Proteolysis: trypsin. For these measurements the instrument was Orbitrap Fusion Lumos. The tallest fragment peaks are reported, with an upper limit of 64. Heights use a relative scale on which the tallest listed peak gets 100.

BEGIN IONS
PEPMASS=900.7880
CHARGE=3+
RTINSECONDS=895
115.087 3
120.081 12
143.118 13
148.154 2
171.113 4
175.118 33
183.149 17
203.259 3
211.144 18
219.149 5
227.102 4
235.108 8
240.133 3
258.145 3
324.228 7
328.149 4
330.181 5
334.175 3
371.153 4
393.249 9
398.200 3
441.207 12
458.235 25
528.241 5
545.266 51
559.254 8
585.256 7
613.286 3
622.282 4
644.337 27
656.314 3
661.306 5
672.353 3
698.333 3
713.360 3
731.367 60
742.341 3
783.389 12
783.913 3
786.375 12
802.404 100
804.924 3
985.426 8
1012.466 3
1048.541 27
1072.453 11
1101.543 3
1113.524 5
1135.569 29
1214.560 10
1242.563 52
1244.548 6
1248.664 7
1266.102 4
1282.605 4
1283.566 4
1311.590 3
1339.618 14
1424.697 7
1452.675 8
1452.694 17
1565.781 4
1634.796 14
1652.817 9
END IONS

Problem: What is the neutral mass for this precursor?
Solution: 2699.342 Da, calculated as (m/z − 1.00728) × 3.

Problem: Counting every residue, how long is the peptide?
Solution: Number of residues: 26.

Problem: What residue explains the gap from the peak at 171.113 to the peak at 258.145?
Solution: Gap 87.032: serine (S), residue mass 87.032.

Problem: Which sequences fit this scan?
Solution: GLSGGEERPETEPLLSFVASVSPADR [99%]

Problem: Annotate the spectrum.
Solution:
802.404  y8
731.367  y7
1242.563  b12
545.266  y5
175.118  y1
1135.569  y11
644.337  y6
1048.541  y10
458.235  y4
211.144  internal PL
1452.694  b14
183.149  internal PL-CO
1339.618  b13
1634.796  b16-H2O
143.118  a2
441.207  y4-NH3
786.375  b8
783.389  b15²⁺
120.081  immonium F
1214.560  a12
1652.817  b16
235.108  internal SF
1248.664  y12
1424.697  a14
324.228  internal PLL
661.306  b13-H2O²⁺
528.241  y5-NH3
1113.524  b11
1565.781  b15
227.102  internal PE
171.113  b2
328.149  internal PET
371.153  internal SPAD
258.145  b3
334.175  internal SFV
1012.466  b10
240.133  b3-H2O
713.360  y7-H2O